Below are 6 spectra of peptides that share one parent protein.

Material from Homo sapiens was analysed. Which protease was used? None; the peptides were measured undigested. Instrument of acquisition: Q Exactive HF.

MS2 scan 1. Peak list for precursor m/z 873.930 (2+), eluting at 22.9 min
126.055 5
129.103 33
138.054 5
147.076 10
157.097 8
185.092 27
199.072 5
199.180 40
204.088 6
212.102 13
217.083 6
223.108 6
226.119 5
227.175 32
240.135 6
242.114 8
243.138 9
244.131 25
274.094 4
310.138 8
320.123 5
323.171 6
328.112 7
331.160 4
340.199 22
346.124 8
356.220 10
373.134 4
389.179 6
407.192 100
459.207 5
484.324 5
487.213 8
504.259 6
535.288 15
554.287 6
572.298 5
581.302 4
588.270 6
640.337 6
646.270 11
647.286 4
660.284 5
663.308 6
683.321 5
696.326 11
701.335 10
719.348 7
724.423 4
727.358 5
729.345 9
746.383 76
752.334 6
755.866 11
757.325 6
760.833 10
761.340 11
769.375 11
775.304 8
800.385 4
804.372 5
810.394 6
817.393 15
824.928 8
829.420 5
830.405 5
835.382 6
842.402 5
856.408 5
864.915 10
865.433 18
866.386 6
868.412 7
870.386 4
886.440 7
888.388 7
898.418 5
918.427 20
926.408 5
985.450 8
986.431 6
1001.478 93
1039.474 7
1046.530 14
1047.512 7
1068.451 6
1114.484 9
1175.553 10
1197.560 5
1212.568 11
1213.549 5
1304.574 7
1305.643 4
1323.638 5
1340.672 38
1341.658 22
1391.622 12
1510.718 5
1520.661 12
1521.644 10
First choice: ILESEEKGDPNKPSGF
Reliability: very strong
Peak identities: 407.192 -> y(4), 1001.478 -> b(9), 746.383 -> y(7), 199.180 -> a(2), 1340.672 -> b(12), 227.175 -> b(2), 185.092 -> internal PS, 340.199 -> internal PNK, 918.427 -> y(9), 865.433 -> precursor-NH3(2+), 535.288 -> y(5), 817.393 -> y(15)(2+), 1046.530 -> y(10), 212.102 -> internal PN, 1520.661 -> y(14), 1391.622 -> y(13), 696.326 -> y(13)(2+), 1212.568 -> b(11), 761.340 -> y(14)(2+)+i, 864.915 -> precursor-H2O(2+), 701.335 -> b(6), 1175.553 -> y(11), 356.220 -> b(3), 760.833 -> y(14)(2+), 729.345 -> y(7)-NH3, 310.138 -> y(3), 242.114 -> internal PSG, 346.124 -> internal ESE, 157.097 -> internal PS-CO, 886.440 -> b(8), 328.112 -> internal ESE-H2O, 752.334 -> y(14)-NH3(2+), 554.287 -> b(5)-H2O, 389.179 -> y(4)-H2O, 223.108 -> y(2), 217.083 -> internal ES, 1323.638 -> b(12)-NH3, 459.207 -> internal LESE, 683.321 -> b(6)-H2O, 829.420 -> b(7), 572.298 -> b(5), 199.072 -> internal ES-H2O, 581.302 -> internal PNKPSG

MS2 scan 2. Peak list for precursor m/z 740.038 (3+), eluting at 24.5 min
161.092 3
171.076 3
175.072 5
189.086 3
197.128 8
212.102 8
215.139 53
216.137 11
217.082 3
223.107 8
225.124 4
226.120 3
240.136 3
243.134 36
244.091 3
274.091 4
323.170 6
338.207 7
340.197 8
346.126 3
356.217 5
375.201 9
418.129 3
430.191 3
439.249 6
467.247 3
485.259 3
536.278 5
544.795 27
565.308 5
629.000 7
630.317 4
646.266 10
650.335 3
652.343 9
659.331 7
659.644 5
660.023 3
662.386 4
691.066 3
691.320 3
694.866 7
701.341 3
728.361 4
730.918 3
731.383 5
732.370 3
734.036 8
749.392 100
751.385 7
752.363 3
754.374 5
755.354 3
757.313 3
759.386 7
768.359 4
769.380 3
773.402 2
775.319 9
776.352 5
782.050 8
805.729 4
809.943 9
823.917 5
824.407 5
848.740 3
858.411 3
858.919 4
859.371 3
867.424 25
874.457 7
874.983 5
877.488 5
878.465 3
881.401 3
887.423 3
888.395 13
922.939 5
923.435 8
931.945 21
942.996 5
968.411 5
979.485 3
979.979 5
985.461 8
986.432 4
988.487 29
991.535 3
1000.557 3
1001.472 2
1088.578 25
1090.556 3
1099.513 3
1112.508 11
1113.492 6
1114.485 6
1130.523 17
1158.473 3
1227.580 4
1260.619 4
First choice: EILESEEKGDPNKPSGFRSV
Reliability: very strong
Peak identities: 749.392 -> y(7), 215.139 -> a(2), 243.134 -> b(2), 988.487 -> y(18)(2+), 544.795 -> y(10)(2+), 867.424 -> y(16)(2+), 1088.578 -> y(10), 931.945 -> y(17)(2+), 1130.523 -> b(10), 1112.508 -> b(10)-H2O, 375.201 -> y(7)(2+), 652.343 -> y(6), 340.197 -> internal PNK, 212.102 -> internal PN, 923.435 -> y(17)-NH3(2+), 734.036 -> precursor-H2O(3+), 338.207 -> b(3)-H2O, 659.331 -> y(18)(3+), 759.386 -> y(14)(2+), 694.866 -> y(13)(2+), 1113.492 -> b(10)-NH3, 439.249 -> y(8)(2+), 823.917 -> y(15)(2+), 877.488 -> y(8), 979.979 -> y(18)-NH3(2+), 565.308 -> y(5), 731.383 -> y(7)-H2O, 922.939 -> y(17)-H2O(2+), 536.278 -> y(10)-NH3(2+), 356.217 -> b(3), 225.124 -> b(2)-H2O, 1260.619 -> y(12), 1227.580 -> b(11), 858.919 -> y(16)-NH3(2+), 991.535 -> y(9), 189.086 -> internal ES-CO, 217.082 -> internal ES, 732.370 -> y(7)-NH3, 430.191 -> internal EKGD, 485.259 -> b(4), 701.341 -> b(6), 346.126 -> internal ESE, 467.247 -> b(4)-H2O, 979.485 -> y(18)-H2O(2+), 858.411 -> y(16)-H2O(2+)

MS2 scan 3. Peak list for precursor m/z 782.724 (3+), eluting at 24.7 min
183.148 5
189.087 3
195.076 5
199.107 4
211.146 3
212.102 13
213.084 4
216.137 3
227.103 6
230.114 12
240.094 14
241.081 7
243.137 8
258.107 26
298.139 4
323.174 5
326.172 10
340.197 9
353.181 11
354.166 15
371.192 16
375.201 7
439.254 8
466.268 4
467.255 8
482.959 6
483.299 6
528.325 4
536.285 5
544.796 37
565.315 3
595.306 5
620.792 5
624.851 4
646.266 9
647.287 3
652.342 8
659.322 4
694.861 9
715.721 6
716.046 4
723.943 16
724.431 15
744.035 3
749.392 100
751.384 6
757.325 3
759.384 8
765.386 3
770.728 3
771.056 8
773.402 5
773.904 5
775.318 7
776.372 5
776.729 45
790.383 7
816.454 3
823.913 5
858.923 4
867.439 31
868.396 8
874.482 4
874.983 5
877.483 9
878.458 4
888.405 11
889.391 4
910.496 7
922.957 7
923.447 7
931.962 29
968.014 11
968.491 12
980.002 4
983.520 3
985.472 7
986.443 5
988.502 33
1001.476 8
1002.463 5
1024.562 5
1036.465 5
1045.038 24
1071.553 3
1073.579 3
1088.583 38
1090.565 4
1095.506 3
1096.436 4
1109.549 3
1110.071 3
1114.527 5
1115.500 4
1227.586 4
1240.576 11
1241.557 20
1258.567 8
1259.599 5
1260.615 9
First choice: QEILESEEKGDPNKPSGFRSV
Reliability: very strong
Peak identities: 749.392 -> y(7), 776.729 -> precursor-H2O(3+), 1088.583 -> y(10), 544.796 -> y(10)(2+), 988.502 -> y(18)(2+), 867.439 -> y(16)(2+), 931.962 -> y(17)(2+), 258.107 -> b(2), 1045.038 -> y(19)(2+), 1241.557 -> b(11)-NH3, 371.192 -> b(3), 354.166 -> b(3)-NH3, 240.094 -> b(2)-H2O, 212.102 -> internal PN, 230.114 -> a(2), 353.181 -> b(3)-H2O, 1240.576 -> b(11)-H2O, 340.197 -> internal PNK, 694.861 -> y(13)(2+), 1260.615 -> y(12), 877.483 -> y(8), 439.254 -> y(8)(2+), 759.384 -> y(14)(2+), 467.255 -> b(4)-NH3, 1258.567 -> b(11), 652.342 -> y(6), 241.081 -> b(2)-NH3, 375.201 -> y(7)(2+), 922.957 -> y(17)-H2O(2+), 790.383 -> b(14)-H2O(2+), 923.447 -> y(17)-NH3(2+), 536.285 -> y(10)-NH3(2+), 595.306 -> b(5)-H2O, 823.913 -> y(15)(2+), 620.792 -> b(11)-H2O(2+), 466.268 -> b(4)-H2O, 858.923 -> y(16)-NH3(2+), 1071.553 -> y(10)-NH3, 565.315 -> y(5), 1109.549 -> y(20)(2+)

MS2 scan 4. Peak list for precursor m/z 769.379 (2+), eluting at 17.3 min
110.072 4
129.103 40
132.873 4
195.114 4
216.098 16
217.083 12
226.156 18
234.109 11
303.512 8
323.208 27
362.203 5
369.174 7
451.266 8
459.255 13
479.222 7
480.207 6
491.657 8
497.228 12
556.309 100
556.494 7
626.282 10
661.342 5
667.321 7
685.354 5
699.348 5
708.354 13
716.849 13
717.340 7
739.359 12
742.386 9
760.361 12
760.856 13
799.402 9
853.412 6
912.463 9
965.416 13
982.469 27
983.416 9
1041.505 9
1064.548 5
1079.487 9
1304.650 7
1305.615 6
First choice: [Gln->pyro-Glu]-QEKQELNEPPKQS
Reliability: very strong
Peak identities: 556.309 -> y(5), 323.208 -> internal PPK, 226.156 -> internal PK, 216.098 -> y(2)-H2O, 716.849 -> b(12)(2+), 760.856 -> precursor-NH3(2+), 965.416 -> b(8)-NH3, 708.354 -> b(12)-NH3(2+), 459.255 -> y(4), 217.083 -> y(2)-NH3, 739.359 -> b(6), 497.228 -> b(4), 760.361 -> precursor-H2O(2+), 234.109 -> y(2), 626.282 -> b(5), 912.463 -> y(8), 1079.487 -> b(9), 1041.505 -> y(9), 799.402 -> y(7), 451.266 -> internal PPKQ, 1304.650 -> b(11), 369.174 -> b(3), 479.222 -> b(4)-H2O, 480.207 -> b(4)-NH3, 853.412 -> b(7), 685.354 -> y(6), 362.203 -> y(3), 195.114 -> internal PP

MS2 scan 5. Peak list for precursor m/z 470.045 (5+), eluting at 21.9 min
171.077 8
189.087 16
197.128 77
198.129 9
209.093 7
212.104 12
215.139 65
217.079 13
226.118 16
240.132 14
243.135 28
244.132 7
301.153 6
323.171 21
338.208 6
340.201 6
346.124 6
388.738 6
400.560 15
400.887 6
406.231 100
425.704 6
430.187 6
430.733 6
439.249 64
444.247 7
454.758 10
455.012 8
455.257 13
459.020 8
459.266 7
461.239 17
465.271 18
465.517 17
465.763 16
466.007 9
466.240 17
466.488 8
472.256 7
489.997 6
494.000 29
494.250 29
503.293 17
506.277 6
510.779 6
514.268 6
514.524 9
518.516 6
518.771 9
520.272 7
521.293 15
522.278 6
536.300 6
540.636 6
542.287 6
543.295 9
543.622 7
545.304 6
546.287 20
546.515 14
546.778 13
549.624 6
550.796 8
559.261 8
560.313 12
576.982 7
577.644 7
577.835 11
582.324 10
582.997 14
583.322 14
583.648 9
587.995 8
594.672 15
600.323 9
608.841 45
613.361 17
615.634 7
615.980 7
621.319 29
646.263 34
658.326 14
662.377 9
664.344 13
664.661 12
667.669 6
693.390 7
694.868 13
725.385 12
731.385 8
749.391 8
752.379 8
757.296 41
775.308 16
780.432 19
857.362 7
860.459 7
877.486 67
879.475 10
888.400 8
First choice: EILESEEKGDPNKPSGFRSVK
Reliability: very strong
Peak identities: 406.231 -> y(11)(3+), 877.486 -> y(8), 215.139 -> a(2), 439.249 -> y(8)(2+), 608.841 -> y(11)(2+), 621.319 -> y(17)(3+), 243.135 -> b(2), 780.432 -> y(7), 503.293 -> y(9)(2+), 664.344 -> y(18)(3+), 694.868 -> y(13)(2+), 560.313 -> y(10)(2+), 600.323 -> y(11)-NH3(2+), 860.459 -> y(8)-NH3, 338.208 -> b(3)-H2O, 430.733 -> y(8)-NH3(2+), 506.277 -> y(14)(3+), 346.124 -> internal ESE

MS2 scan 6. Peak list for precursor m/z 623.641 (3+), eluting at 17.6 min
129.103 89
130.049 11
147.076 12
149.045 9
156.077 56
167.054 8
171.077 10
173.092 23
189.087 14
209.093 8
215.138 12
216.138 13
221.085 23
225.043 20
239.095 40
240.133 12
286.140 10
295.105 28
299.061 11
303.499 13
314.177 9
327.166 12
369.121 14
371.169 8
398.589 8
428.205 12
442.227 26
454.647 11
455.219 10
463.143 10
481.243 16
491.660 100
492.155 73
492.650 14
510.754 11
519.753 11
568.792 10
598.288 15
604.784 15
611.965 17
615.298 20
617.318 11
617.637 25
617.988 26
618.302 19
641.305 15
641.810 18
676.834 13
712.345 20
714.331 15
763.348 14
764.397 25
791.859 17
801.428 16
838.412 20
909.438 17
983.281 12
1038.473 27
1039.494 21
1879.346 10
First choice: ESKTAASGVEANSRPLDH
Reliability: very strong
Peak identities: 156.077 -> y(1), 617.637 -> precursor-H2O(3+), 173.092 -> b(3)(2+), 712.345 -> y(14)(2+), 838.412 -> y(7), 641.810 -> y(12)(2+)+i, 909.438 -> y(8), 481.243 -> y(4), 641.305 -> y(12)(2+), 714.331 -> b(8)-H2O, 189.087 -> a(2), 676.834 -> y(13)(2+), 327.166 -> b(3)-H2O, 510.754 -> y(9)-H2O(2+), 519.753 -> y(9)(2+), 286.140 -> b(6)-NH3(2+)

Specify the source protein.
PDZ and LIM domain protein 1 (PDLIM1, O00151).

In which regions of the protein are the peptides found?
ESKTAASGVEANSRPLDH (164-181), QEKQELNEPPKQS (201-213), QEILESEEKGDPNKPSGFRSV (220-240), EILESEEKGDPNKPSGFRSV (221-240), EILESEEKGDPNKPSGFRSVK (221-241), ILESEEKGDPNKPSGF (222-237).

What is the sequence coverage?
The sequence coverage is 53 of 329 residues, equal to 16%.